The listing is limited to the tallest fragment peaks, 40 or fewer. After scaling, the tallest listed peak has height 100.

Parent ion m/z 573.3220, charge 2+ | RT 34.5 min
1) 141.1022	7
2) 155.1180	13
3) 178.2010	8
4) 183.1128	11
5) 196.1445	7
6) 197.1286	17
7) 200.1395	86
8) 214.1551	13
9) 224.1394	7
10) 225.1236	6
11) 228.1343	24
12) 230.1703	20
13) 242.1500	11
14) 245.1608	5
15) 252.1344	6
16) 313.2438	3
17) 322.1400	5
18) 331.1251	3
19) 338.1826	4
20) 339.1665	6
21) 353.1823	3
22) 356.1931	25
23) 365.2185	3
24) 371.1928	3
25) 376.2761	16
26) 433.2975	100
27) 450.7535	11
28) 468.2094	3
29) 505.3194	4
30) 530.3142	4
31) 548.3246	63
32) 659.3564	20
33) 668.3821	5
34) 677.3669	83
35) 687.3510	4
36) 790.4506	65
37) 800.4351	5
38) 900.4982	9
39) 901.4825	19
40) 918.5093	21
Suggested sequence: NIQLEDGK(+229.16)
Probability correct: 99%
Modifications: a TMT 6/10/11-plex tag on K8
Monoisotopic mass: 1144.6291 Da
Explained intensity: 83%
Cleavages seen: 6 of 7
Protein match: Cytosolic 10-formyltetrahydrofolate dehydrogenase (Aldh1l1, Q8R0Y6)
Residues: 291-298
Protein's organism: Mus musculus
Precursor neutral mass: 1144.629 Da
Order not shown by the fragments: N1-I2
Identified fragments:
a2: 200.1395
int. IQ-CO: 214.1551
b2: 228.1343
whole tag: 230.1703
int. IQ: 242.1500
b3-H2O: 338.1826
b3-NH3: 339.1665
int. QLE-H2O: 353.1823
b3: 356.1931
int. QLE: 371.1928
y1: 376.2761
y2: 433.2975
y6-H2O 2+: 450.7535
y3-H2O: 530.3142
y3: 548.3246
y4-H2O: 659.3564
y4: 677.3669
y5: 790.4506
y6-H2O: 900.4982
y6-NH3: 901.4825
y6: 918.5093

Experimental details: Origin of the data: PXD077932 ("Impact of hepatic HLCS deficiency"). Organism(s): Mus musculus. Sample details: run type: fraction series; material: liver; genotype: Hlcs floxed; time: 24 h fasted; tmt mix: eGFP-injected control and iCre-injected Hlcs liver knockout; fraction: 4. Digestion enzyme: trypsin. Acquisition: HCD on Orbitrap Fusion Lumos.